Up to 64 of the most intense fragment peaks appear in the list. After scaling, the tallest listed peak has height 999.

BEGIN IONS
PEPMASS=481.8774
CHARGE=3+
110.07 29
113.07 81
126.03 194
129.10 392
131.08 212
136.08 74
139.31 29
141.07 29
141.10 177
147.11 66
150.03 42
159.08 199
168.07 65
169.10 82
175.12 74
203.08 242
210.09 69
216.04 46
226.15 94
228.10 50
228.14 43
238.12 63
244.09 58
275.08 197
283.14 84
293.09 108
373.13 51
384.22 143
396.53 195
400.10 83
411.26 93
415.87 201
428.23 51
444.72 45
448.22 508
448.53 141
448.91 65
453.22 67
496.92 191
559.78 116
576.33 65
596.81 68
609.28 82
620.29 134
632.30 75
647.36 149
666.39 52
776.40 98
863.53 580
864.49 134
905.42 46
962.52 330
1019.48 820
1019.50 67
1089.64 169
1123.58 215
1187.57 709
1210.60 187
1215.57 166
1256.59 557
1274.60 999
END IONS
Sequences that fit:
1. ASS[Phospho]VNEEAKPGM[Oxidation]K (confidence 70%)
2. AS[Phospho]SVNEEAKPGM[Oxidation]K (confidence 25%)
The fragments leave the site open.
Marked peaks (top candidate): y1 = 147.11 | y4 = 448.22 | y6 = 647.36 | y7 = 776.40 | y8++ = 453.22 | y9 = 1019.48 | y10++ = 559.78 | b2 = 159.08 | y1-H2O = 129.10 | y4-CH4SO = 384.22 | y11-H3PO4 = 1187.57 | y12-H3PO4 = 1274.60 | b2-H2O = 141.07 | b3-H3PO4 = 228.10 | a2 = 131.08 | internal NEE = 373.13

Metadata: Organism(s): Exaiptasia diaphana. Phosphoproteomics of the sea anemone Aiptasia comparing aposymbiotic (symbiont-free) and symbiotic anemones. Conditions of this sample: material: whole anemones; extract: TiO2 phosphopeptide enrichment after high pH fractionation. The proteins were cleaved with trypsin. Where isotope peaks gave a fragment's charge, it was converted to its singly charged m/z.